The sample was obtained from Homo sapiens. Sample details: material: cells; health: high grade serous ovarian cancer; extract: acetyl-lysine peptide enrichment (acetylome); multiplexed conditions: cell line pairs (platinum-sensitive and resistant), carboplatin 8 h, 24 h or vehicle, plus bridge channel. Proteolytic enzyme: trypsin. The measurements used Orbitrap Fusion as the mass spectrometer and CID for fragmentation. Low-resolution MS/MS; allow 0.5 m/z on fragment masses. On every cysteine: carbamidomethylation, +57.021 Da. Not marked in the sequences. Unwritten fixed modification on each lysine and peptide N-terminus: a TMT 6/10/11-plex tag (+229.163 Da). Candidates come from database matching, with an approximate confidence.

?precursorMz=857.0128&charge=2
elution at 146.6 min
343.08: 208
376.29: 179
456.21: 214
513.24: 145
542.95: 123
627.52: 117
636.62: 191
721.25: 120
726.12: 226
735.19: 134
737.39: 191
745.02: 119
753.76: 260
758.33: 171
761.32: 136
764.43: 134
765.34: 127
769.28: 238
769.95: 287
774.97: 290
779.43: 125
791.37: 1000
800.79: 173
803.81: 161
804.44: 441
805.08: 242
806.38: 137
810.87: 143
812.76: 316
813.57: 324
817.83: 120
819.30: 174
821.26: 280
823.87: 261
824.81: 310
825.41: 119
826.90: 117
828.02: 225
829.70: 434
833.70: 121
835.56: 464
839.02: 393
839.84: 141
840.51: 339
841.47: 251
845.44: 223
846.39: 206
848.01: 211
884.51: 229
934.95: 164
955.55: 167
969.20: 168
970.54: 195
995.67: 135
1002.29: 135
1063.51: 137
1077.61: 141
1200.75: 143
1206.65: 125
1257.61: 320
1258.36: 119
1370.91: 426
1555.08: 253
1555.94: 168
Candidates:
1) IIGGGMAFTFLK | 99%
PTMs: only the fixed ones
Molecular formula: C76[13C]8H135N15[15N]2O18S
Monoisotopic mass: 1712.0101 Da
Backbone bonds with an ion: 9 of 11
Source protein: Phosphoglycerate kinase 1 (PGK1, P00558)
Position in protein: 235-246
Cleavage: one end was not made by the enzyme
Order not fixed by the main ion series: F10-L11
Matched peaks:
| m/z | ion |
|---|---|
| 376.29 | y1 |
| 636.62 | y3 |
| 737.39 | y4 |
| 884.51 | y5 |
| 955.55 | y6 |
| 1200.75 | y9 |
| 1257.61 | y10 |
| 1370.91 | y11 |
| 343.08 | b1 |
| 456.21 | b2 |
| 513.24 | b3 |
| 627.52 | b5 |
| 758.33 | b6 |
| 829.70 | b7 |
| 1077.61 | b9 |
| 1206.65 | b10-18 |
| 848.01 | precursor-18^2 |